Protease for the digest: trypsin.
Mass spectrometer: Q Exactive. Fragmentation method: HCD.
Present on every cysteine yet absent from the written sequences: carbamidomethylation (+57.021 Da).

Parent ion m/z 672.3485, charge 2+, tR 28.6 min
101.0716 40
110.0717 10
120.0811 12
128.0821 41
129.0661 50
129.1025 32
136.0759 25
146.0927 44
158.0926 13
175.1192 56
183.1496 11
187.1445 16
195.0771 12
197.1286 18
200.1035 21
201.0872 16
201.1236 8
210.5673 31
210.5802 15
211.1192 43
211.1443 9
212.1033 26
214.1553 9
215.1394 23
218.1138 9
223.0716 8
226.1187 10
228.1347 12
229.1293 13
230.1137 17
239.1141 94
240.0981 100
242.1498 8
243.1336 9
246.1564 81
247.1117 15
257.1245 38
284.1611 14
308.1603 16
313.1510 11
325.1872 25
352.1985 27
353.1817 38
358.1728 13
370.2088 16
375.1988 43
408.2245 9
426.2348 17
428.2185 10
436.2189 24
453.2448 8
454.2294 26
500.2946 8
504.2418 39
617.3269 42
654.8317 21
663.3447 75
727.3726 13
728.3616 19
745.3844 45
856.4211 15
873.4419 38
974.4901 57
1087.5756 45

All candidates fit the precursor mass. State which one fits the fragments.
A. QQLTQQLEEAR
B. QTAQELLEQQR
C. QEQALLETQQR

The answer is A, QQLTQQLEEAR.

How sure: firm
What each peak is:
y(1)	175.1192
y(2)	246.1564
y(3)	375.1988
y(4)	504.2418
y(5)	617.3269
y(6)	745.3844
y(7)	873.4419
y(8)	974.4901
y(9)	1087.5756
b(2)	257.1245
b(3)	370.2088
b(6)	727.3726
y(1)-NH3	158.0926
y(3)-NH3	358.1728
y(6)-NH3	728.3616
y(7)-NH3	856.4211
y(7)-H2O(2+)	428.2185
b(2)-H2O	239.1141
b(2)-NH3	240.0981
b(3)-H2O	352.1985
b(3)-NH3	353.1817
b(4)-H2O	453.2448
b(4)-NH3	454.2294
a(1)	101.0716
a(2)	229.1293
precursor-H2O(2+)	663.3447
LT-CO internal	187.1445
LT-H2O internal	197.1286
EA internal	201.0872
TQ-H2O internal	212.1033
QL-CO internal	214.1553
LT internal	215.1394
TQ internal	230.1137
QL internal	242.1498
LE internal	243.1336